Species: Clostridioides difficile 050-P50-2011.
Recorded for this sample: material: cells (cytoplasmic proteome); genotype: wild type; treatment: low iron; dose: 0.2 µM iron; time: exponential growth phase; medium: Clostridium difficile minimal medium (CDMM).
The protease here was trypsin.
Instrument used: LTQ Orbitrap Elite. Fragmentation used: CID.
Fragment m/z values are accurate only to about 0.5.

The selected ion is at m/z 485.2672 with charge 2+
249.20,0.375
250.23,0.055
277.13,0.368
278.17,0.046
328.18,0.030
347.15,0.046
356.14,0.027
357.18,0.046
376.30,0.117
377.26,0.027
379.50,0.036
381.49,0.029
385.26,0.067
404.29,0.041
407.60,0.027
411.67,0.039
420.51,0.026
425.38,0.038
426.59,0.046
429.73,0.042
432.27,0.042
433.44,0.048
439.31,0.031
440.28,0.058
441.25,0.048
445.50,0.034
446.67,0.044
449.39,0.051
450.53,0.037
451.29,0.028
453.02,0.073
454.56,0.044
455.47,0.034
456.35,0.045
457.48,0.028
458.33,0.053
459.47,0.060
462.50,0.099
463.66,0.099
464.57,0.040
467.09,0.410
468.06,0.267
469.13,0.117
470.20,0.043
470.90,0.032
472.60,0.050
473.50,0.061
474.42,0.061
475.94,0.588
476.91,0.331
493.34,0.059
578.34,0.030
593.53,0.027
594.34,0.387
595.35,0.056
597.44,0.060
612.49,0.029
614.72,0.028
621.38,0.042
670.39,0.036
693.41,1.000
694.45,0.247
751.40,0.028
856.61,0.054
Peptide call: LYVTSTSAK [0.80]
Ions assigned:
249.20  a2
277.13  b2
376.30  b3
377.26  b3 M+1
475.94  parent-H2O^2
493.34  y5
594.34  y6
595.35  y6 M+1
693.41  y7
694.45  y7 M+1